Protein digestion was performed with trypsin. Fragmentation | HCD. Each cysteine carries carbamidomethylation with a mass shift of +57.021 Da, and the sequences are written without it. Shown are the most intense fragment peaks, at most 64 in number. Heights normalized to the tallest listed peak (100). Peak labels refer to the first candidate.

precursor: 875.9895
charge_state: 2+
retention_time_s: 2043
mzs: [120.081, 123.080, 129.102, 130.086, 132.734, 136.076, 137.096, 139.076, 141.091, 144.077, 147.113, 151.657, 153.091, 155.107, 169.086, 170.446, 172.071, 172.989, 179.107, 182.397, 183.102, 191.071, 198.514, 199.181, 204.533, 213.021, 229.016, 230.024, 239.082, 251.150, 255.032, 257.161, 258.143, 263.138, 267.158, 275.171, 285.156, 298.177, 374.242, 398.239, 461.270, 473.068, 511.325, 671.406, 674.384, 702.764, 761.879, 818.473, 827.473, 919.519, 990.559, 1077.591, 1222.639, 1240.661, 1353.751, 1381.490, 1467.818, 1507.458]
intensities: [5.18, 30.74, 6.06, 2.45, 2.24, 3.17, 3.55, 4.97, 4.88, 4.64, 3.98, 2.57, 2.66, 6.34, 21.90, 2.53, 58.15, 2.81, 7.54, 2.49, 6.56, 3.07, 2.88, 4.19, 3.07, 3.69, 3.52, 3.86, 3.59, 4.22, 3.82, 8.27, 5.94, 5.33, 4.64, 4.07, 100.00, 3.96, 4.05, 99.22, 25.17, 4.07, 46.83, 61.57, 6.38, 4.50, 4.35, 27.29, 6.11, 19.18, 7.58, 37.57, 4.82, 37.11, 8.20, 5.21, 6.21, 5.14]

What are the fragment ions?
147.113: y1, 275.171: y2, 374.242: y3, 461.270: y4, 671.406: y6, 818.473: y7, 919.519: y8, 990.559: y9, 1077.591: y10, 1240.661: y11, 1353.751: y12, 172.071: b1, 285.156: b2, 398.239: b3, 511.325: b4, 674.384: b5, 129.102: y1-H2O, 130.086: y1-NH3, 258.143: y2-NH3, 1222.639: y11-H2O, 144.077: a1, 257.161: a2, 298.177: int(PLS), 120.081: F immonium, 136.076: Y immonium

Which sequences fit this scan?
[Carbamyl]-QILLYSATFPLSVQK
Confidence: 0.99

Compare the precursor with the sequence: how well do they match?
That is an error of -1.2 ppm, since the calculated m/z is 875.9905.